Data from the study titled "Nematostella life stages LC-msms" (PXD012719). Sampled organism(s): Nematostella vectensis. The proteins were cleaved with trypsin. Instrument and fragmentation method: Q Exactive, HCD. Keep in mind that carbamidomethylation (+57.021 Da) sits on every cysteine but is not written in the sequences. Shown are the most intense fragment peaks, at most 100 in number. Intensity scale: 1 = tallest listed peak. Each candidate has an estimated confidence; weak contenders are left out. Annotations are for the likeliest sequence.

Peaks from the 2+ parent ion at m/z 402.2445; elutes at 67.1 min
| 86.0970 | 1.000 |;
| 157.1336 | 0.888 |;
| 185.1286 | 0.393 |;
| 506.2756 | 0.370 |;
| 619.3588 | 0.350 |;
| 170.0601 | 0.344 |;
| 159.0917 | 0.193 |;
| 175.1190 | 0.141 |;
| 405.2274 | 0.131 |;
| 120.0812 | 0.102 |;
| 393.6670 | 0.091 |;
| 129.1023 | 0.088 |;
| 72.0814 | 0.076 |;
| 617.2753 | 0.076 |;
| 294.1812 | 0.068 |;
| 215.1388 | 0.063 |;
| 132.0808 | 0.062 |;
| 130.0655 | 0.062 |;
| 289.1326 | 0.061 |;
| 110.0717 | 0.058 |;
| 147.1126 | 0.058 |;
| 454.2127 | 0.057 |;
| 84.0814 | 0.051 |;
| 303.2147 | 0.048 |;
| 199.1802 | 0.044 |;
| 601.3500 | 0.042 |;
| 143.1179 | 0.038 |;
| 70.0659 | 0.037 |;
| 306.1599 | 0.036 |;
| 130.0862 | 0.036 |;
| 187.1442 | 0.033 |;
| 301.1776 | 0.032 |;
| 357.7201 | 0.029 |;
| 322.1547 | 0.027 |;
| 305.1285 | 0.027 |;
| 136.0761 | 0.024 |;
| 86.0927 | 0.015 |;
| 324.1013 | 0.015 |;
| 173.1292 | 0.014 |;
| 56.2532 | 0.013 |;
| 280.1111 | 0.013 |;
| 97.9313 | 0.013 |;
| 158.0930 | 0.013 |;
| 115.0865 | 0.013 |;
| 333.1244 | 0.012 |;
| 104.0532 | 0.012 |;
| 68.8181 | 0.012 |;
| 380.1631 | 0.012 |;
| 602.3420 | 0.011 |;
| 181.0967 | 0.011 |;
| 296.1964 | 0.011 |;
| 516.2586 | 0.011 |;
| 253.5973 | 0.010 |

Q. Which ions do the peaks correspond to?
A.
175.1190  y1 +R
306.1599  y2 +M
405.2274  y3 +V
506.2756  y4 +T
619.3588  y5 +L
185.1286  b2 +AL
158.0930  y1-NH3
289.1326  y2-NH3
601.3500  y5-H2O
301.1776  y5-H2O 2+
357.7201  y6-H2O 2+
157.1336  a2
187.1442  int LT-CO
215.1388  int LT
72.0814  imm V
86.0970  imm L/I
104.0532  imm M

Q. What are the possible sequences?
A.
#1 ALLTVMR (almost certain, 99%)

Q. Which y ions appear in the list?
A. y1, y2, y3, y4 and y5.

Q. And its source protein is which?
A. Uncharacterized protein (NEMVEDRAFT_v1g247874, A7SX05), residues 218 to 224.

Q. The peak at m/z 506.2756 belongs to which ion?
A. m/z 506.2756, ion y4, the last 4 residues (TVMR), charge 1+.